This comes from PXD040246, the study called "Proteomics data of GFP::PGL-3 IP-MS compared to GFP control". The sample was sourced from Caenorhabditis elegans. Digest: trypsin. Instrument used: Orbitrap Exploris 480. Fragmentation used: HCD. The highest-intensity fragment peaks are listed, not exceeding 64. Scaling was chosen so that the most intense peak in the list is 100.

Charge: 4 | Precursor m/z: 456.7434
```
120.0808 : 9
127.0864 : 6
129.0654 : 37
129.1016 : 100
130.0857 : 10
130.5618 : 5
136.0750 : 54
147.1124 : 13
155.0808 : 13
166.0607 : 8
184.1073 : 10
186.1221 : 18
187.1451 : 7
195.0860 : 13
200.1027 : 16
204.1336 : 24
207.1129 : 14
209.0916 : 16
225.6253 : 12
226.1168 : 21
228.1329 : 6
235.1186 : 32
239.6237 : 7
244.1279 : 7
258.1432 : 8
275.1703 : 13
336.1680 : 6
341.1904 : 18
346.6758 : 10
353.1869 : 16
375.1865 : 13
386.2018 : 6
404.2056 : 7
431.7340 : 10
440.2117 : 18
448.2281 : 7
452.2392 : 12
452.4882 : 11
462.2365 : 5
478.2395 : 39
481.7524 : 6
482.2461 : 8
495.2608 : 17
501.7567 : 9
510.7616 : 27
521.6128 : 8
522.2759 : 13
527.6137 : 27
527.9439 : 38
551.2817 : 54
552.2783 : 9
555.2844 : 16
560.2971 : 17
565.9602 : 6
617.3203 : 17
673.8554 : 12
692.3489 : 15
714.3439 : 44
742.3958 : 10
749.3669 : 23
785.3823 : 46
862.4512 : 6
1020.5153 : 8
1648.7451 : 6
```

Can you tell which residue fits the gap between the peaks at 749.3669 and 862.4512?
The difference is 113.0843, which corresponds to leucine or isoleucine (L/I), residue mass 113.0841.

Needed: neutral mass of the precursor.
1822.944 Da. Working: subtract the proton mass 1.00728 from the m/z, then multiply by 4.

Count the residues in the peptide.
17 residues.

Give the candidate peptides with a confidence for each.
DKPHLNVGTIGHVDHGK
Confidence: 99%

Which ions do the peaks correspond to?
129.1016 [y1-H2O], 478.2395 [b4], 527.9439 [y15³⁺ 13C], 510.7616 [y10²⁺], 527.6137 [y15³⁺], 204.1336 [y2], 749.3669 [y7], 226.1168 [b2-H2O], 341.1904 [y3], 186.1221 [y2-H2O], 495.2608 [b14³⁺], 560.2971 [y11²⁺], 617.3203 [y12²⁺], 353.1869 [b6²⁺], 555.2844 [y5], 692.3489 [y6], 147.1124 [y1], 375.1865 [y7²⁺], 673.8554 [y13²⁺], 452.2392 [precursor-H2O⁴⁺], 452.4882 [precursor-NH3⁴⁺], 346.6758 [y6²⁺], 742.3958 [b14²⁺], 130.0857 [y1-NH3], 431.7340 [y8²⁺], 501.7567 [y10-H2O²⁺], 258.1432 [internal-VGT], 1020.5153 [y10], 482.2461 [y9²⁺], 239.6237 [b4²⁺], 244.1279 [b2], 862.4512 [y8], 481.7524 [b9²⁺]